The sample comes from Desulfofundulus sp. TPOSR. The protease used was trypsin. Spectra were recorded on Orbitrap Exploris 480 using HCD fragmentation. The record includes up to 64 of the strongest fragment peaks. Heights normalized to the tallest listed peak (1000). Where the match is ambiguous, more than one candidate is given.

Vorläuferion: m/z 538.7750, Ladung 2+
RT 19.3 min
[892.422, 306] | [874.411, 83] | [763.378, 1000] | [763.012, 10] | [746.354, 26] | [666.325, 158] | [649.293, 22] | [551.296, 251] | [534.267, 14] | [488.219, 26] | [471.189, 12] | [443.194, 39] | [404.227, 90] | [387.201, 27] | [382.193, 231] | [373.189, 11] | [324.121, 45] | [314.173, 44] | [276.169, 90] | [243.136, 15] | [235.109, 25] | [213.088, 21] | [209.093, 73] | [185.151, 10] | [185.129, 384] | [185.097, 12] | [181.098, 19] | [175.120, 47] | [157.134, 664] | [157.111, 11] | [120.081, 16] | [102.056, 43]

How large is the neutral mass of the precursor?
(m/z − 1.00728) × 2 = 1075.535 Da.

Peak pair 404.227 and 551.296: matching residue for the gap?
Peak-to-peak difference 147.069; matches phenylalanine (F), residue mass 147.068.

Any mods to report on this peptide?
No, none.

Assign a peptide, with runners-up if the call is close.
AIEPDFQTR
Est. probability: 99%

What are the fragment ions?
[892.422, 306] [y7] | [874.411, 83] [y7-H2O] | [763.378, 1000] [y6] | [763.012, 10] [n/a] | [746.354, 26] [y6-NH3] | [666.325, 158] [y5] | [649.293, 22] [y5-NH3] | [551.296, 251] [y4] | [534.267, 14] [y4-NH3] | [488.219, 26] [internal-PDFQ] | [471.189, 12] [n/a] | [443.194, 39] [n/a] | [404.227, 90] [y3] | [387.201, 27] [y3-NH3] | [382.193, 231] [y6 2+] | [373.189, 11] [y6-H2O 2+] | [324.121, 45] [n/a] | [314.173, 44] [b3] | [276.169, 90] [y2] | [243.136, 15] [internal-IE] | [235.109, 25] [n/a] | [213.088, 21] [internal-PD] | [209.093, 73] [n/a] | [185.151, 10] [n/a] | [185.129, 384] [b2] | [185.097, 12] [n/a] | [181.098, 19] [n/a] | [175.120, 47] [y1] | [157.134, 664] [a2] | [157.111, 11] [y1-H2O] | [120.081, 16] [F immonium] | [102.056, 43] [E immonium]

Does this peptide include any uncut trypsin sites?
Missed cleavages: none.

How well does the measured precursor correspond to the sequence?
From the calculated m/z, 538.7722, an error of +5.2 ppm follows.

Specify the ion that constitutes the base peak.
m/z 763.378 is identified as y6, representing the last 6 residues (PDFQTR), charge 1+.